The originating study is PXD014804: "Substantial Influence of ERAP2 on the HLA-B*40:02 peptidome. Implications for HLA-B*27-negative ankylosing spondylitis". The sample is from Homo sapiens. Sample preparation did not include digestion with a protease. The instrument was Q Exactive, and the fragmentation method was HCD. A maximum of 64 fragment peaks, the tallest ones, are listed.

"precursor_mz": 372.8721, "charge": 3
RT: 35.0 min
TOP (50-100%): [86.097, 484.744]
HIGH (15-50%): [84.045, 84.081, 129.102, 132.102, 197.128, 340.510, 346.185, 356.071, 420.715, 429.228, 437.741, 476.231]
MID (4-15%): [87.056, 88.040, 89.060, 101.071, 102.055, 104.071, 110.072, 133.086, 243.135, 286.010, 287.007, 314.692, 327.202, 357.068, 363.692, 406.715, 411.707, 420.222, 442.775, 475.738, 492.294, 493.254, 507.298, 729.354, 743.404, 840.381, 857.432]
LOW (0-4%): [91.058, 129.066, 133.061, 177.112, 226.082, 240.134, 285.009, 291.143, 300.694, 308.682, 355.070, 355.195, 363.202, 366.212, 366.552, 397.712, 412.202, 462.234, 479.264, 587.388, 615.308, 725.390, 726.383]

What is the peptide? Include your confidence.
KERTLDNQL
Confidence in the match: 95%

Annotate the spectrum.
imm. E-H2O 84.045
imm. K-NH3 84.081
imm. L/I 86.097
imm. N 87.056
imm. D 88.040
imm. Q 101.071
imm. E 102.055
y1 132.102
b2-H2O 240.134
y2-NH3 243.135
b5²⁺ 314.692
b6-H2O²⁺ 363.202
b6-NH3²⁺ 363.692
b7-H2O²⁺ 420.222
b7-NH3²⁺ 420.715
b7²⁺ 429.228
b8-NH3²⁺ 484.744
b8²⁺ 493.254
b6-H2O 725.390
b6-NH3 726.383
b6 743.404
b7 857.432